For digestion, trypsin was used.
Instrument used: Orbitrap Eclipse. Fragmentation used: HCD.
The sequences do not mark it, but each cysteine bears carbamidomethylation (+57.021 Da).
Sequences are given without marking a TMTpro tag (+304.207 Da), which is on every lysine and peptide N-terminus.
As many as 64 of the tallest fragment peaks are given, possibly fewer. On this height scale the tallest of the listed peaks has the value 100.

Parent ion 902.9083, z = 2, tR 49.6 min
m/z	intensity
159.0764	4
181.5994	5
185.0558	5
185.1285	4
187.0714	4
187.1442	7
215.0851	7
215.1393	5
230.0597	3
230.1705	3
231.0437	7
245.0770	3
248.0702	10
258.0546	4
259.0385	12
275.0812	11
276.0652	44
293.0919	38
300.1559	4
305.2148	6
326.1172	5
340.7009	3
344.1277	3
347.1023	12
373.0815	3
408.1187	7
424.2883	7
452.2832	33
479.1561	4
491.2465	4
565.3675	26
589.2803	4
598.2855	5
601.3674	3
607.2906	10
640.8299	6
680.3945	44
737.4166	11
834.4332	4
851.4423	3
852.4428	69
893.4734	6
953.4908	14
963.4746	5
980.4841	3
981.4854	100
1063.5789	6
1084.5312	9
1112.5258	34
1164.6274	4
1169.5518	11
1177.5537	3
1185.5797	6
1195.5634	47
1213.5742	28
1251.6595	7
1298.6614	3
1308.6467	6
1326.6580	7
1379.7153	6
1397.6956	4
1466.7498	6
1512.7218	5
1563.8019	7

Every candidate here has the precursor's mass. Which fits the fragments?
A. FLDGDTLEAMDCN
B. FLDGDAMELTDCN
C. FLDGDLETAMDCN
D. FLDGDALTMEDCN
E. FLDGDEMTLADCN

E, peptide FLDGDEMTLADCN. The counts of b and y ions that match are 10 for A, 9 for B, 9 for C, 9 for D and 14 for E.

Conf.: very strong
Ion assignments:
int(AD-CO)	159.0764
int(LA)	185.1285
int(AD)	187.0714
int(TL-CO)	187.1442
int(TL)	215.1393
int(DE)	245.0770
y2-H2O	275.0812
y2-NH3	276.0652
y2	293.0919
int(LAD)	300.1559
cleaved tag	305.2148
int(ADC)	347.1023
y3	408.1187
a1	424.2883
b1	452.2832
y4	479.1561
b2	565.3675
b3	680.3945
b4	737.4166
b5-H2O	834.4332
b5	852.4428
a6	953.4908
b6-H2O	963.4746
b6	981.4854
a7	1084.5312
b7	1112.5258
a8	1185.5797
b8-H2O	1195.5634
b8	1213.5742
a9	1298.6614
b9-H2O	1308.6467
b9	1326.6580
b10	1397.6956
b11	1512.7218